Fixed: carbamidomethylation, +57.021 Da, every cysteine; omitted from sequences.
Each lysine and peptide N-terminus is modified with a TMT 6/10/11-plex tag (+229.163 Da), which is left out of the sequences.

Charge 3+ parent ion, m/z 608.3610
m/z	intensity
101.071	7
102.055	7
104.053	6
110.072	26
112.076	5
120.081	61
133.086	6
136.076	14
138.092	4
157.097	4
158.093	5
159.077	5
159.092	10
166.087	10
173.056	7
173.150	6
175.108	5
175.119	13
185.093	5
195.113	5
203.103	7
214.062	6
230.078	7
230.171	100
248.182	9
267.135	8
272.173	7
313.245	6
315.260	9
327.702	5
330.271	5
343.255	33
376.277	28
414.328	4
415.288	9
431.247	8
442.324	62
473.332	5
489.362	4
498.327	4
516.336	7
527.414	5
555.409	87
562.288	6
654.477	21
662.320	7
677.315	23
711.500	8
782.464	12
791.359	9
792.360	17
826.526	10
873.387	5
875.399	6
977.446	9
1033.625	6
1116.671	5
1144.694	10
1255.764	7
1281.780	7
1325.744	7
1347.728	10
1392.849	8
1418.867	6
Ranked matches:
  LVLVGDGGTGKTTF [0.99]
Molecular formula: C77[13C]8H141N17[15N]2O24
Monoisotopic mass: 1822.0606 Da
Explained intensity: 54%
Bonds covered: 9 of 13
Identified fragments: 120.081 [imm F] | 166.087 [y1] | 230.078 [internal GDG] | 230.171 [intact tag] | 267.135 [y2] | 315.260 [a1] | 343.255 [b1] | 414.328 [a2] | 442.324 [b2] | 498.327 [internal TGK-H2O] | 516.336 [internal TGK] | 527.414 [a3] | 555.409 [b3] | 654.477 [b4] | 711.500 [b5] | 782.464 [y5] | 826.526 [b6]

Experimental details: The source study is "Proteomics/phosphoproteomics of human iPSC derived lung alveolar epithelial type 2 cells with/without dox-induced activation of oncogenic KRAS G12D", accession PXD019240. Source species: Homo sapiens. Protein digestion was performed with trypsin. Instrument | Q Exactive HF-X. Processing: isotope clusters collapsed and converted to charge 1; other peaks left as measured.